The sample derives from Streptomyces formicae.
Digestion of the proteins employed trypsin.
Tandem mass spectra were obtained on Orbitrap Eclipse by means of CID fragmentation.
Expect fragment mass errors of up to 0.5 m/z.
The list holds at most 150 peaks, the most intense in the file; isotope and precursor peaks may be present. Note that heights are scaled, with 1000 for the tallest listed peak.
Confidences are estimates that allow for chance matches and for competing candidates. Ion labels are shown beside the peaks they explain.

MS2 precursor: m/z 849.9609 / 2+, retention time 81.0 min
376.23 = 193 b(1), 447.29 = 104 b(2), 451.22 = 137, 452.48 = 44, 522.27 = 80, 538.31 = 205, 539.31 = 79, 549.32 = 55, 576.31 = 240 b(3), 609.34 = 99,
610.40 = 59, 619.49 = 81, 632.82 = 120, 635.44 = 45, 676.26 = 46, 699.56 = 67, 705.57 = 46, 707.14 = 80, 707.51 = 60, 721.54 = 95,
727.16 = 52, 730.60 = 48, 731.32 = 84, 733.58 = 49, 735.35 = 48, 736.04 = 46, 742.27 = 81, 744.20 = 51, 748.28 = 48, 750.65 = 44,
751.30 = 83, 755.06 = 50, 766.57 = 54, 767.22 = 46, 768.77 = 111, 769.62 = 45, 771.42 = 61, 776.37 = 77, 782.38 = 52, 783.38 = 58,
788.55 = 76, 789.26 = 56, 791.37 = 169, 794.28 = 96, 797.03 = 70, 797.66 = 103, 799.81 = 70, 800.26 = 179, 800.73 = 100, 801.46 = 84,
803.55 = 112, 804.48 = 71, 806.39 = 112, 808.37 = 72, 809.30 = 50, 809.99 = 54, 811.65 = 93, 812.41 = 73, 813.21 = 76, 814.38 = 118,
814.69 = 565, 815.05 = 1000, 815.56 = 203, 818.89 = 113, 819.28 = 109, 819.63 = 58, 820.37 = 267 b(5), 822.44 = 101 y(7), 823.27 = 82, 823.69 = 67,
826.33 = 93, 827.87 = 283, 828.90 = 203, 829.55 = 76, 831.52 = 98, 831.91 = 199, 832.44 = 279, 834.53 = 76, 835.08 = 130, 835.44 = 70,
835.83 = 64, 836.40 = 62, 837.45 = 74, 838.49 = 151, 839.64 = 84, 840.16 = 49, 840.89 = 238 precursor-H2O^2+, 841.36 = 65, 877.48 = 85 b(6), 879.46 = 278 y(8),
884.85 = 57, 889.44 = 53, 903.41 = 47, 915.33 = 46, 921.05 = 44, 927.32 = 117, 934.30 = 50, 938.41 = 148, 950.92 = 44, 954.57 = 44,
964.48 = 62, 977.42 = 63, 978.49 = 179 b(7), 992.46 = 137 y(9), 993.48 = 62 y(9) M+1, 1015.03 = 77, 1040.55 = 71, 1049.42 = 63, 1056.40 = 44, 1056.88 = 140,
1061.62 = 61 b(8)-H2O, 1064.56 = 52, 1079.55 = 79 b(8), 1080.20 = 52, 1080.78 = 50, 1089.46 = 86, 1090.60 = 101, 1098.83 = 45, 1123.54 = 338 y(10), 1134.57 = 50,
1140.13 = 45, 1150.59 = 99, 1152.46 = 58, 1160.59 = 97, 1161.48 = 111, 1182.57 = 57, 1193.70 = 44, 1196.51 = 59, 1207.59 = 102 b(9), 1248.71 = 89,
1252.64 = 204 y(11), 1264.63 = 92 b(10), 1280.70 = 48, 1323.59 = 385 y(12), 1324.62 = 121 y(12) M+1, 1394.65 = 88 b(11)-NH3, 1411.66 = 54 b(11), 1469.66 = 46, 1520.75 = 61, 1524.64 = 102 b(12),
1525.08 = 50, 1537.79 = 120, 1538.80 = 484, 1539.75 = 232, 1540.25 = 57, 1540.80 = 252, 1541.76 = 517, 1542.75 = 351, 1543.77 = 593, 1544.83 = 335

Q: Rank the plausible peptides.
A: [+304.2071]-AAEMLGTTQGFLR (high)

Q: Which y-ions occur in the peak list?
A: y7, y8, y9, y10, y11 and y12.

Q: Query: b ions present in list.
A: b1, b2, b3, b5, b6, b7, b8, b9, b10, b11 and b12.